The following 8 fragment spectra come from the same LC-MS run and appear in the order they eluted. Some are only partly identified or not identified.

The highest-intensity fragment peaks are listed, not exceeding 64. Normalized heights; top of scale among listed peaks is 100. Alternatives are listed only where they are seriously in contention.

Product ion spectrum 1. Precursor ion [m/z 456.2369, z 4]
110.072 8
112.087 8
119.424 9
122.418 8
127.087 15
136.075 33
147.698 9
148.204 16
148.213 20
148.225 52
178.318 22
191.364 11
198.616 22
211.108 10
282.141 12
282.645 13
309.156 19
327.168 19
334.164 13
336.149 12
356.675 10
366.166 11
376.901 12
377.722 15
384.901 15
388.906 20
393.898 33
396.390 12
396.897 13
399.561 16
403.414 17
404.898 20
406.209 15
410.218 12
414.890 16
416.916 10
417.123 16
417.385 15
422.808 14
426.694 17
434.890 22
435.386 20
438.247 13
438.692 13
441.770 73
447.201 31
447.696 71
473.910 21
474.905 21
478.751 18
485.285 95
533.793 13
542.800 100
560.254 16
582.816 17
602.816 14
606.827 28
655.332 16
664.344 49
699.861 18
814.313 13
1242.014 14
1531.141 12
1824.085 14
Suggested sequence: unassigned

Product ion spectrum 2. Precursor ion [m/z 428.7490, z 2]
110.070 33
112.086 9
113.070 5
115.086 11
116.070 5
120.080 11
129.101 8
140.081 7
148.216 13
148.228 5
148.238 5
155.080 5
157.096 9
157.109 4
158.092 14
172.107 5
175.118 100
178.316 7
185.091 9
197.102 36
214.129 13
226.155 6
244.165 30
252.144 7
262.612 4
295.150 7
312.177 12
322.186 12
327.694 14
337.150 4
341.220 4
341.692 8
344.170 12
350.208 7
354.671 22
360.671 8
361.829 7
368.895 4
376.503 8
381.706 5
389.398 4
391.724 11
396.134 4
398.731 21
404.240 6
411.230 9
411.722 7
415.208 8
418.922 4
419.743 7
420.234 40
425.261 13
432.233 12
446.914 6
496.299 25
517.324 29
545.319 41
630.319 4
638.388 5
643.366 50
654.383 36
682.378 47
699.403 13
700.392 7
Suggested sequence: GRFAIHR (probable, 85%)
Chemical formula: C38H61N15O8
Ions assigned:
110.070  imm(H)
112.086  imm(R-NH3)
120.080  imm(F)
157.109  y1-H2O
158.092  y1-NH3
175.118  y1
197.102  b2-NH3
214.129  b2
295.150  y2-NH3
312.177  y2
322.186  y5²⁺
341.692  b6²⁺
344.170  b3-NH3
391.724  y6-NH3²⁺
404.240  a4
415.208  b4-NH3
419.743  precursor-H2O²⁺
420.234  precursor-NH3²⁺
425.261  y3
432.233  b4
496.299  y4
517.324  a5
545.319  b5
643.366  y5
654.383  a6
682.378  b6

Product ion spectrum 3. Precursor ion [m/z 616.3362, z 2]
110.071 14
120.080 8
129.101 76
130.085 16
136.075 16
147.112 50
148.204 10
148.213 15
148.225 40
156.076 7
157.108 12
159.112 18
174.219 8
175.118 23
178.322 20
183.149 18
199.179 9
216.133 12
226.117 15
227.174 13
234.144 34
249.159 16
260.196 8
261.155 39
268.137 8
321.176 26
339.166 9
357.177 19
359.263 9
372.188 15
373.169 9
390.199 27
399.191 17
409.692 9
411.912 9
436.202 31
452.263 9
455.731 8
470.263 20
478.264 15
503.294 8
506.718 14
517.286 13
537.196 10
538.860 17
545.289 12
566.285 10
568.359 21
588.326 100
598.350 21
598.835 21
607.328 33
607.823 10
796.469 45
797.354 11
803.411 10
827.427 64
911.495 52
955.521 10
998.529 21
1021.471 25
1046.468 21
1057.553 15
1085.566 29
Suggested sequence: RILGQLDDSSK (favoured, 75%)
Ions assigned:
129.101  y1-H2O
130.085  y1-NH3
147.112  y1
216.133  y2-H2O
234.144  y2
321.176  y3
357.177  internal QLD
436.202  y4
568.359  b5
607.328  precursor-H2O²⁺
607.823  precursor-NH3²⁺
796.469  b7
911.495  b8
998.529  b9
1057.553  y10-H2O
1085.566  b10

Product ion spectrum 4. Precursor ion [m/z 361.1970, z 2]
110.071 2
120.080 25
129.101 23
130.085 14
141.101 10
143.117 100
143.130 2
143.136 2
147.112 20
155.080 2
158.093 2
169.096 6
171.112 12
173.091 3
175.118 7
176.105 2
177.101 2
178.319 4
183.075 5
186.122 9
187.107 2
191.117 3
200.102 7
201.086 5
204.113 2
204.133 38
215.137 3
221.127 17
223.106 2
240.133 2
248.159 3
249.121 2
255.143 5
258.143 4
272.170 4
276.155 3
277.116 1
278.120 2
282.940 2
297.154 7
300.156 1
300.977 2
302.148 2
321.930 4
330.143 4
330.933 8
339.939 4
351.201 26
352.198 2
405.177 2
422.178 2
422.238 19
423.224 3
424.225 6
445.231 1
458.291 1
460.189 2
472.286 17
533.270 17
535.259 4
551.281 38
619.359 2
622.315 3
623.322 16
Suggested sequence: GLEAFGK (favoured, 75%)
Ions assigned:
120.080  imm(F)
129.101  y1-H2O
130.085  y1-NH3
143.117  a2
147.112  y1
171.112  b2
173.091  internal EA-CO
183.075  internal EA-H2O
186.122  y2-H2O
187.107  y2-NH3
201.086  internal EA
204.133  y2
300.156  b3
351.201  y3
405.177  internal EAFG
422.238  y4
533.270  y5-H2O
551.281  y5

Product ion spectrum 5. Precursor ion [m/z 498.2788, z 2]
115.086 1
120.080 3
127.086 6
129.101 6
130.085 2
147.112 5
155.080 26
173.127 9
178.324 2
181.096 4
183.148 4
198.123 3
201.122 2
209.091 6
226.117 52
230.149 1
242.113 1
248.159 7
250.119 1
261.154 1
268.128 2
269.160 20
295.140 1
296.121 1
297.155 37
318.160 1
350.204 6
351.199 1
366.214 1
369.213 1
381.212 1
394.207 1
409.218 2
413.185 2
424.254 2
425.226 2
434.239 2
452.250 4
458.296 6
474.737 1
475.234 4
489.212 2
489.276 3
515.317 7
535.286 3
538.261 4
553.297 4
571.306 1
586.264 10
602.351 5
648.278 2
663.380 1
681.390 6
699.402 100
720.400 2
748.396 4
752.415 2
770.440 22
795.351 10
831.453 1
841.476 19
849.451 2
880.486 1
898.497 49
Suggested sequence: GPAATPGSLPK (uncertain, 40%); or GPAAPTGSLPK (outside chance, 20%); or PGAATPGSLPK (outside chance, 10%)
Two adjacent residues could be the other way round.
Ions assigned (best match):
127.086  a2
129.101  y1-H2O
130.085  y1-NH3
147.112  y1
155.080  b2
173.127  internal SL-CO
198.123  a3
201.122  internal SL
226.117  b3
242.113  internal PGS
269.160  a4
297.155  b4
350.204  y7²⁺
452.250  internal PGSLP
489.276  precursor-H2O²⁺
681.390  y7-H2O
699.402  y7
770.440  y8
841.476  y9
849.451  b10

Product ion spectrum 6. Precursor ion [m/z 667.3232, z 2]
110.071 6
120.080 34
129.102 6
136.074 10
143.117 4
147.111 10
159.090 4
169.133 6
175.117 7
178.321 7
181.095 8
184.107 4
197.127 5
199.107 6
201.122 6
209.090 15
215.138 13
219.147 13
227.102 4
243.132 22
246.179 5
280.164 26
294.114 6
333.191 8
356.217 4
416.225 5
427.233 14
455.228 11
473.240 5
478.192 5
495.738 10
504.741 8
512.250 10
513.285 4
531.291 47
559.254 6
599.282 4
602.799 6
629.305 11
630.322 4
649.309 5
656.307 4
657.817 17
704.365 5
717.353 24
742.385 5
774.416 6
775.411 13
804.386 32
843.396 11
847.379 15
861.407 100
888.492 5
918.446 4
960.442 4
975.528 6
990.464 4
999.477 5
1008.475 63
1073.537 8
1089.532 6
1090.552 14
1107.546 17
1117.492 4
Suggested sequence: EPVFGSGEPTWK (secure, 99%)
Chemical formula: C62H88N14O19
Ions assigned:
120.080  imm(F)
129.102  y1-H2O
147.111  y1
159.090  imm(W)
169.133  internal PV-CO
197.127  internal PV
199.107  a2
209.090  b2-H2O
227.102  b2
333.191  y2
416.225  y3-H2O
455.228  b4-H2O
473.240  b4
495.738  y9-H2O²⁺
504.741  y9²⁺
512.250  b5-H2O
513.285  y4-H2O
531.291  y4
599.282  b6-H2O
602.799  y11²⁺
656.307  b7-H2O
717.353  y6
804.386  y7
843.396  y8-H2O
861.407  y8
990.464  y9-H2O
1008.475  y9
1089.532  y10-H2O
1107.546  y10

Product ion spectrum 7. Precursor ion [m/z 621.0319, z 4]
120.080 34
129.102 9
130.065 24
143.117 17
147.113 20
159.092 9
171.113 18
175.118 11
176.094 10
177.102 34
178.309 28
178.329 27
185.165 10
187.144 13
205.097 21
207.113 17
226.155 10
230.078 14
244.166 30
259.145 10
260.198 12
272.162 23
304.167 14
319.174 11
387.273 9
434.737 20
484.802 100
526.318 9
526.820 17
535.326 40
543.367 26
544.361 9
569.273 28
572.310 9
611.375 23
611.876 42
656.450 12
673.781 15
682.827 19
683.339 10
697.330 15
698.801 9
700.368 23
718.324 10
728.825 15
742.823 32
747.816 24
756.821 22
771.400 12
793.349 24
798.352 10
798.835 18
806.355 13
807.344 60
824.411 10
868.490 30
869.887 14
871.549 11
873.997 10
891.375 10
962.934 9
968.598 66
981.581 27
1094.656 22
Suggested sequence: no peptide assigned

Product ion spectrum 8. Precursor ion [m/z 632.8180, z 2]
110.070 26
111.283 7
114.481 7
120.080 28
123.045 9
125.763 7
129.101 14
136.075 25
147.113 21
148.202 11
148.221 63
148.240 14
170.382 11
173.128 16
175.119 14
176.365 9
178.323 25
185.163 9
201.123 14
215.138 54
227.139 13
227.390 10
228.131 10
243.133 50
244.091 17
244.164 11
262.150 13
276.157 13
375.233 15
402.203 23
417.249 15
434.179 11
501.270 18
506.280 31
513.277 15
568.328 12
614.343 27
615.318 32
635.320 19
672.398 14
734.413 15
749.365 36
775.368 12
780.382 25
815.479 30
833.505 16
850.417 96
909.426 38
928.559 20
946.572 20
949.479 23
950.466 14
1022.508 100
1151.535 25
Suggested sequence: LELEDFLEEK (probable, 95%)
Chemical formula: C57H89N11O21
Ions assigned:
120.080  imm(F)
129.101  y1-H2O
147.113  y1
215.138  a2
243.133  b2
276.157  y2
780.382  y6
909.426  y7
1022.508  y8

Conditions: The study's record names Yarrowia lipolytica and Rhodotorula toruloides. Recorded for this sample: strain: IFO0880; material: cells; method: label-free data-dependent acquisition, Orbitrap Fusion Lumos. enzyme=trypsin. Fragmented by HCD.